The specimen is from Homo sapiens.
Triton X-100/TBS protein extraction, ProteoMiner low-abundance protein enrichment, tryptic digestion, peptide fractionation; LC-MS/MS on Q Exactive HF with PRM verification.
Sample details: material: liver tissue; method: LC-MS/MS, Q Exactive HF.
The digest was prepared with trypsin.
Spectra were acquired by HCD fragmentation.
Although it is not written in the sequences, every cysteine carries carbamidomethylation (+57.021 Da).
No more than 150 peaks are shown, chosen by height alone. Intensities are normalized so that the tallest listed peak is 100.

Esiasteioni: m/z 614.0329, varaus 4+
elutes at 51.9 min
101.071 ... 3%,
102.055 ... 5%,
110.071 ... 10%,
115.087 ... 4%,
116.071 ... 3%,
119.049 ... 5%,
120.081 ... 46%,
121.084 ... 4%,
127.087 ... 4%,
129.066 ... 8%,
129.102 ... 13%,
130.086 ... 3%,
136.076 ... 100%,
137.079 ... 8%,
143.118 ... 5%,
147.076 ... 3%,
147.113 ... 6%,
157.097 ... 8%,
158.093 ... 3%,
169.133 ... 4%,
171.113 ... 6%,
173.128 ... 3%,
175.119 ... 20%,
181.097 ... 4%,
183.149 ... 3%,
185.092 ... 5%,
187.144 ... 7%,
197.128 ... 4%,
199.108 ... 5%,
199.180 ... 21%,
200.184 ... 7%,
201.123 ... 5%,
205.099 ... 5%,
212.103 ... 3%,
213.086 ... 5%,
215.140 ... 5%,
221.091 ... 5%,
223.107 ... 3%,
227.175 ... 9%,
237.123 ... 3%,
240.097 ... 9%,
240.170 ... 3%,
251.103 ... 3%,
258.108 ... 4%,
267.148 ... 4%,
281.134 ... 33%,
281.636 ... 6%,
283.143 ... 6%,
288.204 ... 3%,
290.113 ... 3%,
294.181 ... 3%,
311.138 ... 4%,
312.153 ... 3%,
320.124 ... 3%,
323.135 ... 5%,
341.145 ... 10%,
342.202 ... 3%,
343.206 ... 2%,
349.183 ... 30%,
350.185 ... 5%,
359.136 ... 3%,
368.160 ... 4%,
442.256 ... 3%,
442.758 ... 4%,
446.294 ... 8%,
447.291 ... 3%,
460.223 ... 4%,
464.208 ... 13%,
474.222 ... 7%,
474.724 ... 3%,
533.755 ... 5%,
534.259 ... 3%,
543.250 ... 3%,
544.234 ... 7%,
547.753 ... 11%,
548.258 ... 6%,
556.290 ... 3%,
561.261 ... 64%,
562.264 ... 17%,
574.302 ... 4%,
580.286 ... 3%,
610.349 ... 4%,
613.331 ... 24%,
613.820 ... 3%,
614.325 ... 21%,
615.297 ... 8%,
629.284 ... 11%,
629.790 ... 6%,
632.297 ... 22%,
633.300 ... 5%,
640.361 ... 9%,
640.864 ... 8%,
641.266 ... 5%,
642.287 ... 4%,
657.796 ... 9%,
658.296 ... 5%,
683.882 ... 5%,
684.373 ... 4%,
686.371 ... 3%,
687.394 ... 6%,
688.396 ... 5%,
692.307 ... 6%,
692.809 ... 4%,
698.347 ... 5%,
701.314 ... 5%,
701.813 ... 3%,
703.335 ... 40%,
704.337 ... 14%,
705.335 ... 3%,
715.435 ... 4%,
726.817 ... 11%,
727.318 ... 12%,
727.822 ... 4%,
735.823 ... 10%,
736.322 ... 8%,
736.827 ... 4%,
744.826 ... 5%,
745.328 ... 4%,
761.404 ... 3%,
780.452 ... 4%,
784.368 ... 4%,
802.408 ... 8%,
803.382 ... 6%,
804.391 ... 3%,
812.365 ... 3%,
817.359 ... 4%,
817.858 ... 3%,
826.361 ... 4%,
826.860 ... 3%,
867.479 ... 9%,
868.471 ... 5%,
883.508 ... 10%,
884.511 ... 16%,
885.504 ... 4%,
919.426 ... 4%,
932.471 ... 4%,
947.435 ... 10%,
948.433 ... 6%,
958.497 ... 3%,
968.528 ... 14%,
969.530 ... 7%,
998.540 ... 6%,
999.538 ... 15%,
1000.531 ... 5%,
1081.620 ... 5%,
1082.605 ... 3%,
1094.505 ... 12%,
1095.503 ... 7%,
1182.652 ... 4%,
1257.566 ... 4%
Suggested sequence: KAHQDFGYFYGSSYVAAPDSSR
Estimated confidence: almost certain, 99%
Formula: C111H153N29O35
Monoisotopic mass: 2452.1084 Da
Matched intensity: 57%
From protein: Beta-ureidopropionase (UPB1, Q9UBR1)
Location: 305-326
Observed mass: 2452.102 Da
Fragment matches: 101.071 -> immonium Q; 110.071 -> immonium H; 120.081 -> immonium F; 121.084 -> immonium F iso1; 136.076 -> immonium Y; 137.079 -> immonium Y iso1; 143.118 -> int. VA-28; 158.093 -> y1-17; 171.113 -> int. VA; 175.119 -> y1; 185.092 -> int. PD-28; 213.086 -> int. PD; 221.091 -> int. GY; 223.107 -> int. SY-28; 251.103 -> int. SY; 281.134 -> y5(2+); 281.636 -> y5(2+) iso1; 283.143 -> int. YF-28; 311.138 -> int. YF; 320.124 -> int. DFG; 349.183 -> y3; 350.185 -> y3 iso1; 368.160 -> int. FGY; 464.208 -> y4; 474.222 -> b8(2+); 474.724 -> b8(2+) iso1; 543.250 -> y5-18; 544.234 -> y5-17; 547.753 -> b9(2+); 548.258 -> b9(2+) iso1; 561.261 -> y5; 562.264 -> y5 iso1; 580.286 -> b5; 629.284 -> b10(2+); 629.790 -> b10(2+) iso1; 632.297 -> y6; 633.300 -> y6 iso1; 657.796 -> b11(2+); 658.296 -> b11(2+) iso1; 692.307 -> b12-18(2+); 692.809 -> b12-18(2+) iso1; 701.314 -> b12(2+); 701.813 -> b12(2+) iso1; 703.335 -> y7; 704.337 -> y7 iso1; 705.335 -> y7 iso2; 735.823 -> b13-18(2+); 736.322 -> b13-18(2+) iso1; 736.827 -> b13-18(2+) iso2; 744.826 -> b13(2+); 745.328 -> b13(2+) iso1; 784.368 -> b7; 802.408 -> y8; 817.359 -> b14-18(2+); 817.858 -> b14-18(2+) iso1; 826.361 -> b14(2+); 826.860 -> b14(2+) iso1; 947.435 -> b8; 948.433 -> b8 iso1; 1094.505 -> b9; 1095.503 -> b9 iso1; 1257.566 -> b10